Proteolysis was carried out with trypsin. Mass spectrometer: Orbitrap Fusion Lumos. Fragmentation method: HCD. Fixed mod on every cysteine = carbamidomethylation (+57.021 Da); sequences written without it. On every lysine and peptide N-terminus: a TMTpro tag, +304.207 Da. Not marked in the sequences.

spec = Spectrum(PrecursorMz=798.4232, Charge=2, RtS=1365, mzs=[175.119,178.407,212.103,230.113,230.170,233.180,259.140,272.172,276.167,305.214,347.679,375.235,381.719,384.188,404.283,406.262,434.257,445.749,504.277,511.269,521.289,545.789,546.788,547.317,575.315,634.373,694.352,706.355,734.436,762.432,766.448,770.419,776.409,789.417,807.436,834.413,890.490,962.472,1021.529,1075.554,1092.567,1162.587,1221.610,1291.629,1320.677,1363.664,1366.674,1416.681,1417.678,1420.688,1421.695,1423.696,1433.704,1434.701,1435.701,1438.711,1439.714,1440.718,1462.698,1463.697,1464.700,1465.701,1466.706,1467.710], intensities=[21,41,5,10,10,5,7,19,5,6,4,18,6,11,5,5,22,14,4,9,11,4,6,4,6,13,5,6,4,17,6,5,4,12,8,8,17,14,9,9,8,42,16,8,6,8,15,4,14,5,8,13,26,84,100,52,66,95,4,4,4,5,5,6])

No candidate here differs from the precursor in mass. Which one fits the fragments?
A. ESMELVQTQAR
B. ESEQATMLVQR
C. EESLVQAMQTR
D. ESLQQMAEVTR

D fits best.

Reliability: near certain
Fragment assignments:
mz,ion
175.119,y(1)
259.140,y(2)-NH3
276.167,y(2)
305.214,whole tag
375.235,y(3)
406.262,a(1)
434.257,b(1)
504.277,y(4)
521.289,b(2)
575.315,y(5)
634.373,b(3)
706.355,y(6)
734.436,a(4)
762.432,b(4)
789.417,prec-H2O++
834.413,y(7)
890.490,b(5)
962.472,y(8)
1021.529,b(6)
1075.554,y(9)
1092.567,b(7)
1162.587,y(10)
1221.610,b(8)
1320.677,b(9)